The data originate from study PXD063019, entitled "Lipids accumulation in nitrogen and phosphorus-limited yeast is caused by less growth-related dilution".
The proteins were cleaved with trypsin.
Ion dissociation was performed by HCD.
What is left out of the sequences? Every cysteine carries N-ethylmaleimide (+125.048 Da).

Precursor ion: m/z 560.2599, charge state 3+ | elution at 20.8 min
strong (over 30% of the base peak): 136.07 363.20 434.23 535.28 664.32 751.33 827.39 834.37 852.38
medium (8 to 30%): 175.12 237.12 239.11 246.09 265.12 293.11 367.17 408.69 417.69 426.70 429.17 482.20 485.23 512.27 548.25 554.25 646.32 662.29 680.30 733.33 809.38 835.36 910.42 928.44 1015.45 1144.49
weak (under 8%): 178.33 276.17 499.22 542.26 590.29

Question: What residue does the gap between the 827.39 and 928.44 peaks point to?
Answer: The gap equals 101.05 and corresponds to threonine (T), which has a residue mass of 101.05.

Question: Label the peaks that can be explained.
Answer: 136.07 [Y immonium], 175.12 [y1], 237.12 [TY-28 internal], 239.11 [b2], 265.12 [TY internal], 276.17 [y2], 293.11 [YE internal], 363.20 [y3], 367.17 [b7-18(2+)], 417.69 [b8-18(2+)], 426.70 [b8(2+)], 434.23 [y4], 482.20 [b4], 499.22 [b9-18(2+)], 535.28 [y5], 554.25 [p-18(3+)], 590.29 [y11-18(2+)], 646.32 [y6-18], 662.29 [b6-18], 664.32 [y6], 680.30 [b6], 733.33 [b7-18], 751.33 [b7], 809.38 [y7-18], 827.39 [y7], 834.37 [b8-18], 835.36 [b8-17], 852.38 [b8], 910.42 [y8-18], 928.44 [y8], 1015.45 [b9], 1144.49 [b10]

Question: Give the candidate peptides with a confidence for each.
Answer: THNEPTATYETASTR
How sure: 0.98

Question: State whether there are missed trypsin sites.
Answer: There are none.

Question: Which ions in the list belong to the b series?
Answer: b2, b4, b6, b7, b8, b9 and b10.

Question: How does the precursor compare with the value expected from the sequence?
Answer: Since the calculated m/z is 560.2604, the error works out to -0.9 ppm.